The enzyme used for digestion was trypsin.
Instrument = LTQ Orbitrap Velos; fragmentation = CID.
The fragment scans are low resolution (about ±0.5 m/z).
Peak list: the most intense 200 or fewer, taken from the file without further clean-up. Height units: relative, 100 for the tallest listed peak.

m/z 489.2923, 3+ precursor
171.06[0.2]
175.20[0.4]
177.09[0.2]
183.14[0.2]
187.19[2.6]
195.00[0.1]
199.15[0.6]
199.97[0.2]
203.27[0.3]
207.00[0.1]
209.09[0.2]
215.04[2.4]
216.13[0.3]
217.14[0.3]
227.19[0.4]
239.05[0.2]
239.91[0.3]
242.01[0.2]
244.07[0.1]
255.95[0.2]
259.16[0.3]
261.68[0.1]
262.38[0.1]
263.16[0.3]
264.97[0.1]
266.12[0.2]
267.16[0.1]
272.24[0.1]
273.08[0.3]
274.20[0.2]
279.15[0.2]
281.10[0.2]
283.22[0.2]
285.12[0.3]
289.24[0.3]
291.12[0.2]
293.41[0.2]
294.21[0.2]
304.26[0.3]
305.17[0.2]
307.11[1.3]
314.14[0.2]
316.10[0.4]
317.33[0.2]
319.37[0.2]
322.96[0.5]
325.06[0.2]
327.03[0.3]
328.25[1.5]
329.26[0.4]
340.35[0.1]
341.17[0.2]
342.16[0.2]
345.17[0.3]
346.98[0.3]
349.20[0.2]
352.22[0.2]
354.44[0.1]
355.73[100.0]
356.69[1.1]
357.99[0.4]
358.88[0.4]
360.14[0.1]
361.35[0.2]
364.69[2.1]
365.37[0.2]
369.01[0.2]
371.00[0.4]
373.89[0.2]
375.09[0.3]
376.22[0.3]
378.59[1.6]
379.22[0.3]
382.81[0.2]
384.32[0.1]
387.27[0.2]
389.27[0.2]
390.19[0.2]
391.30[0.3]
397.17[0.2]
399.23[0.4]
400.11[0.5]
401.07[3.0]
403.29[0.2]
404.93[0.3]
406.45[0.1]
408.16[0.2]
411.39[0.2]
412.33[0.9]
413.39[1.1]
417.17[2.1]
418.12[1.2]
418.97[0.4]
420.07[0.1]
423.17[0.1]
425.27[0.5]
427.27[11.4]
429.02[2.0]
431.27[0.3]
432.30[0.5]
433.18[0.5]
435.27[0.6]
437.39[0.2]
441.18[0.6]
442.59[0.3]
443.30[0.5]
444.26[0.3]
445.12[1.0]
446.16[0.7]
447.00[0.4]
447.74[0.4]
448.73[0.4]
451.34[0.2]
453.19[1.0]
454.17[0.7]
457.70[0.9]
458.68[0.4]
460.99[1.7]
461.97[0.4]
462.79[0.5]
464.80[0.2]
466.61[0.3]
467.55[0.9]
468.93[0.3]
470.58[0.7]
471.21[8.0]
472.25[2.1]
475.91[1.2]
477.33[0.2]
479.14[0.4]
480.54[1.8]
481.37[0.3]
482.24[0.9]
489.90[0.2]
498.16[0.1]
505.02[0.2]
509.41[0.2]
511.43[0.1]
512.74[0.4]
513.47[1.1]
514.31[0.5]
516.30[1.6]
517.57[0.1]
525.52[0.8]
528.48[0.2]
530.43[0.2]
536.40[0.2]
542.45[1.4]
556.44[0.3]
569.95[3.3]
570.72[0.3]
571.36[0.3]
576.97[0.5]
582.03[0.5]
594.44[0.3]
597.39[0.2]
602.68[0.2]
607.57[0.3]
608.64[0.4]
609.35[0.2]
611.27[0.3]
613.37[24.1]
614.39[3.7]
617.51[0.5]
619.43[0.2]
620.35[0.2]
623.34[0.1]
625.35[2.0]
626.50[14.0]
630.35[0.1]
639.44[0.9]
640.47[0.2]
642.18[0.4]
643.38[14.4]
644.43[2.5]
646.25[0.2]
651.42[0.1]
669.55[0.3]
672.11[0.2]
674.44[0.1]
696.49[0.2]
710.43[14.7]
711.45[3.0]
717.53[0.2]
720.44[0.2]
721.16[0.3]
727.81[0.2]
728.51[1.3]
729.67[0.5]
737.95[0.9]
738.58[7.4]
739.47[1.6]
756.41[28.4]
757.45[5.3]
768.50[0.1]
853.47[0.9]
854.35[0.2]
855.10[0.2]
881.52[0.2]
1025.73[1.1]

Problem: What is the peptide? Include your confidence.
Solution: {"TLIISDIPPVLER": 0.99}

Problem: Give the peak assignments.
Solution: 187.19 = a2, 215.04 = b2, 355.73 = y6^2, 417.17 = y3, 427.27 = b8^2, 569.95 = y10^2, 613.37 = y5, 614.39 = y5 13C, 625.35 = b6-18, 626.50 = y11^2, 643.38 = b6, 644.43 = b6 13C, 710.43 = y6, 711.45 = y6 13C, 756.41 = b7, 757.45 = b7 13C

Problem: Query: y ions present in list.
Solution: y3, y5, y6, y10 and y11.

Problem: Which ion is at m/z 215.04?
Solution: The identity of the m/z 215.04 peak is b2: the first 2 residues (TL), charge 1+.

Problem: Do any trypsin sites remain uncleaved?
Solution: No.

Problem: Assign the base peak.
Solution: The ion y6^2 accounts for m/z 355.73: the last 6 residues (PPVLER), charge 2+.